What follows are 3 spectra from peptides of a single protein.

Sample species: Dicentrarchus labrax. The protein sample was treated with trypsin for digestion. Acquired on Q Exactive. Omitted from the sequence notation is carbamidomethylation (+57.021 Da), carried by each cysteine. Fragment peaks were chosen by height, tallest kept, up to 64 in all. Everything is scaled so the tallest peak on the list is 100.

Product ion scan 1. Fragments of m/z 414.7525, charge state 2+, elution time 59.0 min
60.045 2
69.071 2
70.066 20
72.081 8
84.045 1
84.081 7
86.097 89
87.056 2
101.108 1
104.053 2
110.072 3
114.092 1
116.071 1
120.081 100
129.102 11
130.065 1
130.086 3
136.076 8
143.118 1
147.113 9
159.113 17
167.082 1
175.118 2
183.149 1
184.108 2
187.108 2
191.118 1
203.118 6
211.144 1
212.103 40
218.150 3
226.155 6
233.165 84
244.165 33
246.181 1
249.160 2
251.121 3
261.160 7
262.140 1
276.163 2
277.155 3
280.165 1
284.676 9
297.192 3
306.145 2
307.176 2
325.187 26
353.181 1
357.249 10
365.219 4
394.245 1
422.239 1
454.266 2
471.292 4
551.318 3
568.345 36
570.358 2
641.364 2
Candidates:
  FIPNLPK	confident, 98%
Assignments:
60.045 2 none
69.071 2 none
70.066 20 imm. P
72.081 8 none
84.045 1 none
84.081 7 imm. K-NH3
86.097 89 imm. L/I
87.056 2 imm. N
101.108 1 imm. K
104.053 2 none
110.072 3 none
114.092 1 none
116.071 1 none
120.081 100 imm. F
129.102 11 y1-H2O
130.065 1 none
130.086 3 y1-NH3
136.076 8 none
143.118 1 none
147.113 9 y1
159.113 17 none
167.082 1 none
175.118 2 none
183.149 1 int(IP-CO)
184.108 2 int(PN-CO)
187.108 2 none
191.118 1 none
203.118 6 none
211.144 1 int(IP)
212.103 40 int(PN)
218.150 3 none
226.155 6 y2-H2O
233.165 84 a2
244.165 33 y2
246.181 1 none
249.160 2 none
251.121 3 none
261.160 7 b2
262.140 1 none
276.163 2 y5-NH3^2+
277.155 3 none
280.165 1 none
284.676 9 y5^2+
297.192 3 none
306.145 2 none
307.176 2 none
325.187 26 int(IPN)
353.181 1 none
357.249 10 y3
365.219 4 none
394.245 1 none
422.239 1 int(PNLP)
454.266 2 y4-NH3
471.292 4 y4
551.318 3 y5-NH3
568.345 36 y5
570.358 2 none
641.364 2 none

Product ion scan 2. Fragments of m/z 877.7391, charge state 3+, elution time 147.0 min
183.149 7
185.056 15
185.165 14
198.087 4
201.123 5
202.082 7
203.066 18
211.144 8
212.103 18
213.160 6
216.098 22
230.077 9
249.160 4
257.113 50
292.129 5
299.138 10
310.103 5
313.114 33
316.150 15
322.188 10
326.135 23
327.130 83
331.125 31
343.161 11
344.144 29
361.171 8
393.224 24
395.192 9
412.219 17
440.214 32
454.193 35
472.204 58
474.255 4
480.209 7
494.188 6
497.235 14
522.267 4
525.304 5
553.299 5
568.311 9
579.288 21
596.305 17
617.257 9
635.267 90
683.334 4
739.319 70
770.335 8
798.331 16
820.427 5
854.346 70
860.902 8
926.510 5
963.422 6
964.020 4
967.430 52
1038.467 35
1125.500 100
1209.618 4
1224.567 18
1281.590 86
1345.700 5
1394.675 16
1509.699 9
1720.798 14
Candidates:
  [Acetyl]-VDSQYYLPNDIGVSALDCGEAFR	confident, 99%
Assignments:
183.149 7 int(LP-CO)
185.056 15 int(DS-H2O)
185.165 14 none
198.087 4 int(SQ-H2O)
201.123 5 none
202.082 7 int(ND-CO)
203.066 18 int(DS)
211.144 8 int(LP)
212.103 18 int(PN)
213.160 6 none
216.098 22 int(SQ)
230.077 9 int(ND)
249.160 4 none
257.113 50 b2
292.129 5 int(QY)
299.138 10 none
310.103 5 none
313.114 33 int(DSQ-H2O)
316.150 15 a3
322.188 10 y2
326.135 23 b3-H2O
327.130 83 int(PND)
331.125 31 int(DSQ)
343.161 11 int(NDI)
344.144 29 b3
361.171 8 none
393.224 24 y3
395.192 9 none
412.219 17 none
440.214 32 int(LPND)
454.193 35 b4-H2O
472.204 58 b4
474.255 4 none
480.209 7 none
494.188 6 int(DSQY)
497.235 14 int(PNDIG)
522.267 4 y4
525.304 5 none
553.299 5 none
568.311 9 none
579.288 21 y5
596.305 17 int(PNDIGV)
617.257 9 b5-H2O
635.267 90 b5
683.334 4 none
739.319 70 y6
770.335 8 a6
798.331 16 b6
820.427 5 none
854.346 70 y7
860.902 8 y16^2+
926.510 5 none
963.422 6 none
964.020 4 none
967.430 52 y8
1038.467 35 y9
1125.500 100 y10
1209.618 4 none
1224.567 18 y11
1281.590 86 y12
1345.700 5 none
1394.675 16 y13
1509.699 9 y14
1720.798 14 y16

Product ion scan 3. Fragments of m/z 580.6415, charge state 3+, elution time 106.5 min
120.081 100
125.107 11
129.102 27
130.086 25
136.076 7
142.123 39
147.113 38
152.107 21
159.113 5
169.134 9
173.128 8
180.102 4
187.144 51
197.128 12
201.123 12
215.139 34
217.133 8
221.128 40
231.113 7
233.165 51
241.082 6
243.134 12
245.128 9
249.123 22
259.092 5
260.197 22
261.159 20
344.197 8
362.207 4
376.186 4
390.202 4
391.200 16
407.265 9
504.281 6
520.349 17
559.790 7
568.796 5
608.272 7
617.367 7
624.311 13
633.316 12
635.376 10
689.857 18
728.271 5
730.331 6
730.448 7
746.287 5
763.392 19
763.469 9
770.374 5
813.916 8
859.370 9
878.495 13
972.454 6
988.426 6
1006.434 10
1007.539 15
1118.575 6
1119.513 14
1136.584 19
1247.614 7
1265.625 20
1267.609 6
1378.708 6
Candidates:
  LTFLEEEDKDLFIK	confident, 99%
Assignments:
120.081 100 imm. F
125.107 11 none
129.102 27 y1-H2O
130.086 25 y1-NH3
136.076 7 none
142.123 39 none
147.113 38 y1
152.107 21 none
159.113 5 none
169.134 9 none
173.128 8 none
180.102 4 none
187.144 51 a2
197.128 12 b2-H2O
201.123 12 none
215.139 34 b2
217.133 8 none
221.128 40 int(TF-CO)
231.113 7 int(TF-H2O)
233.165 51 int(FL-CO)
241.082 6 int(EE-H2O)
243.134 12 int(LE)
245.128 9 none
249.123 22 int(TF)
259.092 5 int(EE)
260.197 22 y2
261.159 20 int(FL)
344.197 8 b3-H2O
362.207 4 b3
376.186 4 int(DLF)
390.202 4 int(FLE)
391.200 16 none
407.265 9 y3
504.281 6 int(KDLF)
520.349 17 y4
559.790 7 y9-H2O^2+
568.796 5 y9^2+
608.272 7 none
617.367 7 y5-H2O
624.311 13 y10-H2O^2+
633.316 12 y10^2+
635.376 10 y5
689.857 18 y11^2+
728.271 5 none
730.331 6 none
730.448 7 none
746.287 5 none
763.392 19 y12^2+
763.469 9 y6
770.374 5 none
813.916 8 y13^2+
859.370 9 none
878.495 13 y7
972.454 6 none
988.426 6 none
1006.434 10 none
1007.539 15 y8
1118.575 6 y9-H2O
1119.513 14 none
1136.584 19 y9
1247.614 7 y10-H2O
1265.625 20 y10
1267.609 6 none
1378.708 6 y11

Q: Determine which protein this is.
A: Dipeptidyl peptidase 3 (dpp3, A0A8C4DG59).

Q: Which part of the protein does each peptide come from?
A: VDSQYYLPNDIGVSALDCGEAFR (61-83), FIPNLPK (173-179), LTFLEEEDKDLFIK (482-495).

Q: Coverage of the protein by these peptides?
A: 44 of the 785 residues, or 6%.